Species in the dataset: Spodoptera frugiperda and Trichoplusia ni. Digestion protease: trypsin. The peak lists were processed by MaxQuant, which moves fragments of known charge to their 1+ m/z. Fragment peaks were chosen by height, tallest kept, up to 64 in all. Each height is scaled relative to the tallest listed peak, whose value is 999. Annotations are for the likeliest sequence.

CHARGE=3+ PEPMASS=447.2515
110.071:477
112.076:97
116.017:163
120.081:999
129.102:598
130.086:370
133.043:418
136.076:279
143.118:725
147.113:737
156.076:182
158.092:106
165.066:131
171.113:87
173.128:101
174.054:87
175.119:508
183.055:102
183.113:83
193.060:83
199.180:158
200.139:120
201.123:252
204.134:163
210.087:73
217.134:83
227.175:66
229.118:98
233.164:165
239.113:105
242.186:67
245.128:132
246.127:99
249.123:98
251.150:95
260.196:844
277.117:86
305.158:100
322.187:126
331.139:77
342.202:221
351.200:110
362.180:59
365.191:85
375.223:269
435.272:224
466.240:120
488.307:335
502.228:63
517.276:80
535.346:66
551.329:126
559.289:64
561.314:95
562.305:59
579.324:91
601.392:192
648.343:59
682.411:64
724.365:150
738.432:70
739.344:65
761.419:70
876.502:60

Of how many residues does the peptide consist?
11 residues long.

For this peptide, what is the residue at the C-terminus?
Lysine, i.e. K.

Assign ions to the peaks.
y1 +K at 147.11, y2 +I at 260.20, y3 +D at 375.22, y4 +L at 488.31, y5 +L at 601.39, y6 +C[Carbamidomethyl] at 761.42, b3 +NLH at 365.19, b4 +T at 466.24, b5 +L at 579.32, y1-H2O at 129.10, y1-NH3 at 130.09, y2-H2O at 242.19, b5-H2O at 561.31, a2 at 200.14, a5 at 551.33, int LLD at 342.20, immonium H at 110.07, immonium C(cam) at 133.04

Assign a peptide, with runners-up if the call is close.
NLHTLC[Carbamidomethyl]LLDIK
Est. probability: 0.99

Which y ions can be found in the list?
y1, y2, y3, y4, y5 and y6.

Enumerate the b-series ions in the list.
b3, b4 and b5.

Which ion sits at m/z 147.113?
m/z 147.113 is labelled y1, which refers to the last residue (K), charge 1+.